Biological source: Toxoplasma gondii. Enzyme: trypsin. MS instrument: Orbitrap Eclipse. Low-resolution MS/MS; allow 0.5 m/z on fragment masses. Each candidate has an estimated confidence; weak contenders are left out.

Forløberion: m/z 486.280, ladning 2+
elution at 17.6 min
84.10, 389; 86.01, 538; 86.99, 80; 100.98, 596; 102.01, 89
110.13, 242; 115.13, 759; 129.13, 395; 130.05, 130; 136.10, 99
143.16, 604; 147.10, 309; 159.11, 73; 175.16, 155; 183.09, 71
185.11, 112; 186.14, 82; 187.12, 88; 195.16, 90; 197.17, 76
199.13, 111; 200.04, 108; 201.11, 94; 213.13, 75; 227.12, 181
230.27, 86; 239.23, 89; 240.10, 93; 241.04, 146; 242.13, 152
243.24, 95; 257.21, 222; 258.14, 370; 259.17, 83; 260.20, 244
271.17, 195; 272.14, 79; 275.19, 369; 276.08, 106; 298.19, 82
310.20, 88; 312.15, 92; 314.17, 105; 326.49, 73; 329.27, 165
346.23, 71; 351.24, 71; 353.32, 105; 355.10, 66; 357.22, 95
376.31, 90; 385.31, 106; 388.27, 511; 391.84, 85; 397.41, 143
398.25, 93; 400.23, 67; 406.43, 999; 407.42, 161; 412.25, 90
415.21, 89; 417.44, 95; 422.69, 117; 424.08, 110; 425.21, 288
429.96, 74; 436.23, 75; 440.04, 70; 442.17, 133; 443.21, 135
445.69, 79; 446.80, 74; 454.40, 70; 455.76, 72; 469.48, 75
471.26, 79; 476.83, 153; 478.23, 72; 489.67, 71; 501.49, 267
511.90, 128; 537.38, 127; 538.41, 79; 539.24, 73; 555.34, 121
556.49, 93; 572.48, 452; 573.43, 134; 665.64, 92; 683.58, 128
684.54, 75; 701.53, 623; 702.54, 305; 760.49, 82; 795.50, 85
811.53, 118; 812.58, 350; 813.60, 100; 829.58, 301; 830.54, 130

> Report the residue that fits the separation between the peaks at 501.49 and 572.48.
Between the peaks lies a gap of 70.99, matching alanine (A), for which the residue mass is 71.04.

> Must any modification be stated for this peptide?
The answer is no.

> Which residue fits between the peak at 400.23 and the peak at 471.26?
Here the gap is 71.03, a match for alanine (A) with its residue mass of 71.04.

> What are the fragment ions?
| m/z | ion |
|---|---|
| 86.01 | L/I immonium |
| 115.13 | a2+ |
| 129.13 | y1-H2O+ |
| 143.16 | b2+ |
| 147.10 | y1+ |
| 257.21 | y2-H2O+ |
| 271.17 | b3+ |
| 275.19 | y2+ |
| 351.24 | y6++ |
| 388.27 | y3+ |
| 400.23 | b4+ |
| 454.40 | b5-NH3+ |
| 471.26 | b5+ |
| 501.49 | y4+ |
| 572.48 | y5+ |
| 573.43 | y5+ M+1 |
| 701.53 | y6+ |
| 702.54 | y6+ M+1 |
| 811.53 | y7-H2O+ |
| 829.58 | y7+ |
| 830.54 | y7+ M+1 |

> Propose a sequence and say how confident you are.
{"AAQEALIQK": "high, 99%"}

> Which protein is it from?
Uncharacterized protein (TGME49_211630, A0A125YSJ3), residues 193 to 201.

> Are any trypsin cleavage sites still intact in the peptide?
No missed sites.

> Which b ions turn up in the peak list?
b2, b3, b4 and b5.